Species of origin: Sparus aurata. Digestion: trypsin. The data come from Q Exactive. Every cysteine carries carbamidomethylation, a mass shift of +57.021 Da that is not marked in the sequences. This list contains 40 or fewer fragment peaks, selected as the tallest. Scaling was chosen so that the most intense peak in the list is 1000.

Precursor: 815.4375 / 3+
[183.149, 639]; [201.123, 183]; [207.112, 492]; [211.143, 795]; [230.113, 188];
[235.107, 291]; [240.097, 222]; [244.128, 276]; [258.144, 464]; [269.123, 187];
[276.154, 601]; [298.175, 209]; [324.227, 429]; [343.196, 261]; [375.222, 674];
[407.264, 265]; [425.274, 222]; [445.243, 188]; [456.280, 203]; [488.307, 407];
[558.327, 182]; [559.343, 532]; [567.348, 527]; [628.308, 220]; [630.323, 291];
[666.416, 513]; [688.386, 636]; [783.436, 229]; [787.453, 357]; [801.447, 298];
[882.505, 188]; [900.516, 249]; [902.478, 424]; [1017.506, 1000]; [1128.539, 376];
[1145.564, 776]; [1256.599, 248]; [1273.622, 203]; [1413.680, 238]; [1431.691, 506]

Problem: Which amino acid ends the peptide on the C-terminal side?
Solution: K, lysine.

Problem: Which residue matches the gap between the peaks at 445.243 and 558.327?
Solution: The gap is 113.084, which matches leucine or isoleucine (L/I), residue mass 113.084.

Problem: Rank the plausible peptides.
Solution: FSPLLTAAVLGTQQDDVEALVEK
P(correct): 0.99

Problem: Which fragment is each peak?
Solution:
y2 276.15
y3 375.22
y4 488.31
y5 559.34
y6 688.39
y7 787.45
y8 902.48
y9 1017.51
y10 1145.56
y11 1273.62
y13 1431.69
b2 235.11
b4 445.24
b5 558.33
b8 801.45
b9 900.52
y2-H2O 258.14
y10-NH3 1128.54
y11-NH3 1256.60
y11-H2O++ 628.31
y13-H2O 1413.68
b8-H2O 783.44
b9-H2O 882.51
a2 207.11
internal PL-CO 183.15
internal PL 211.14
internal TQ 230.11
internal TAA 244.13
internal SPL 298.18
internal PLL 324.23
internal TAAV 343.20
internal PLLT 425.27
internal PLLTAA 567.35

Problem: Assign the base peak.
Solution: It is y9 at m/z 1017.506: the last 9 residues (DDVEALVEK), charge 1+.

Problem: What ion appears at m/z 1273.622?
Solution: Identity of m/z 1273.622: y11 - the last 11 residues (QQDDVEALVEK), charge 1+.

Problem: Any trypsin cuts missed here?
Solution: None.

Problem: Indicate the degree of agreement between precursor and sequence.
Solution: Theoretical m/z = 815.4355, thus error = +2.5 ppm.